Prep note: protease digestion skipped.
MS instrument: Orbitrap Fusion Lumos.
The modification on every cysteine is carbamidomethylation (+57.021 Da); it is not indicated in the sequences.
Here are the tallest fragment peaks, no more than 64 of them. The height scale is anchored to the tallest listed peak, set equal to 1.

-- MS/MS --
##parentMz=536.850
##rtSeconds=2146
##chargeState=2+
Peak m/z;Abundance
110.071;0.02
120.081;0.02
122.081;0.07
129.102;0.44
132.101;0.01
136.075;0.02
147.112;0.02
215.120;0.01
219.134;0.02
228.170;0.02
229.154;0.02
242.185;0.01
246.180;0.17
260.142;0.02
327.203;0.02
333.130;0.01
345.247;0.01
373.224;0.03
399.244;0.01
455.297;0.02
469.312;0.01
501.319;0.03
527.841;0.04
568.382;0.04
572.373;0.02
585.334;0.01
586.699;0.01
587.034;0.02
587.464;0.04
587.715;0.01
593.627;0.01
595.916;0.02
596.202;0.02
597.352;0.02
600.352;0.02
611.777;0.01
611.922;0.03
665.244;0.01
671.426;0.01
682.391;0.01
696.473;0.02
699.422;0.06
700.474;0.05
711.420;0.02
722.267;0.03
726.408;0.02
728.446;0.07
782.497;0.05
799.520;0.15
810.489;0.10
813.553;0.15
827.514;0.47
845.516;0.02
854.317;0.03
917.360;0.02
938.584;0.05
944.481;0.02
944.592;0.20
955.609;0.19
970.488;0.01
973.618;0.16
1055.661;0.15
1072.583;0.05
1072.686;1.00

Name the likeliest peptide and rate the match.
KMLKNLVKV (very high)

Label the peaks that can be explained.
  1072.686 precursor
  827.514 b7
  944.592 y8
  955.609 b8
  246.180 y2
  799.520 a7
  813.553 y7
  810.489 b7-NH3
  728.446 b6
  700.474 y6
  938.584 b8-NH3
  527.841 precursor-H2O++
  373.224 b3
  501.319 b4
  455.297 int(KNLV)
  711.420 b6-NH3
  229.154 y2-NH3
  260.142 b2
  228.170 y2-H2O
  327.203 int(NLV)
  572.373 y5
  597.352 b5-H2O
  345.247 y3
  469.312 int(LKNL)

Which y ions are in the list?
y2, y3, y5, y6, y7 and y8.

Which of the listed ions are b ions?
b2, b3, b4, b6, b7 and b8.